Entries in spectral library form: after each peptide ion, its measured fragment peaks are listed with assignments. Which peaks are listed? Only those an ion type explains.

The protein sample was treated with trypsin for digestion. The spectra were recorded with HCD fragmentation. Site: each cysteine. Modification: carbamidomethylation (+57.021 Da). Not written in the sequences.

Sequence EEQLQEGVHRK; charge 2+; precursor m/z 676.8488
129.102 (Intensität 802) [y1-H2O]
241.082 (Intensität 289) [b2-H2O]
303.214 (Intensität 218) [y2]
369.141 (Intensität 729) [b3-H2O]
387.152 (Intensität 384) [b3]
596.363 (Intensität 440) [y5]
725.404 (Intensität 713) [y6]
853.465 (Intensität 1000) [y7]
966.542 (Intensität 378) [y8]
Conf.: high